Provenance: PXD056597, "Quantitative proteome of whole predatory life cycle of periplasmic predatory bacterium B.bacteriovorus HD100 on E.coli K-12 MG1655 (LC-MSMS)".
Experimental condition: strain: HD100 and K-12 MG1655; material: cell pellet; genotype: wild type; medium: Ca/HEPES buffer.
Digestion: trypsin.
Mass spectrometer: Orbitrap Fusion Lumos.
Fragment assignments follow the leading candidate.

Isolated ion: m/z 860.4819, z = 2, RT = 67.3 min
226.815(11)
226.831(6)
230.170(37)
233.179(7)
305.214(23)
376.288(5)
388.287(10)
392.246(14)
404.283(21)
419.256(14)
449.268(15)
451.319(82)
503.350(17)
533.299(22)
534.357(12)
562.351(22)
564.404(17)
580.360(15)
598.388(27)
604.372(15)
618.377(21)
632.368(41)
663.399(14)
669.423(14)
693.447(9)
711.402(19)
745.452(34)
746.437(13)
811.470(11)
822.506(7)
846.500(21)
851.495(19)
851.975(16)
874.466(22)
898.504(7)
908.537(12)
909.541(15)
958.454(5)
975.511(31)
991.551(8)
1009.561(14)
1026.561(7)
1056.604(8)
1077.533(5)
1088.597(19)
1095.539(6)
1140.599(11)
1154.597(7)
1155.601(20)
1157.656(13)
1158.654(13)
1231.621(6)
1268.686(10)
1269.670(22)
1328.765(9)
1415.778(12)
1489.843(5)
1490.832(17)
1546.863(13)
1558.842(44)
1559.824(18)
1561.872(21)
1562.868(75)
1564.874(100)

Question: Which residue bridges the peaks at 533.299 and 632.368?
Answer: A difference of 99.069 is observed; it matches valine (V), residue mass 99.068.

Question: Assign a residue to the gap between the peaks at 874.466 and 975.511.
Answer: Difference 101.045, in line with threonine (T) (residue mass 101.048).

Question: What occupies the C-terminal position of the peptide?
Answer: Lysine (K)

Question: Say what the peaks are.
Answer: 451.319 [y1 +K(tmtpro)], 580.360 [y2 +E], 711.402 [y3 +M], 874.466 [y4 +Y], 975.511 [y5 +T], 1088.597 [y6 +I], 419.256 [b1 +(tmtpro)-N], 533.299 [b2 +N], 632.368 [b3 +V], 745.452 [b4 +I], 846.500 [b5 +T], 1009.561 [b6 +Y], 1140.599 [b7 +M], 562.351 [y2-H2O], 991.551 [b6-H2O], 604.372 [a3], 851.975 [precursor-NH3²⁺], 305.214 [intact tag]

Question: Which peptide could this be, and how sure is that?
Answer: (tmtpro)-NNVITYMEK(tmtpro)
Confidence: 0.99
Apparently also in the isolation window: (tmtpro)-SGITFSQELK(tmtpro) (2+), giving 449.268 [b2], 564.404 [y2], 663.399 [b4], 693.447 [y3], 908.537 [y5], 1154.597 [b8]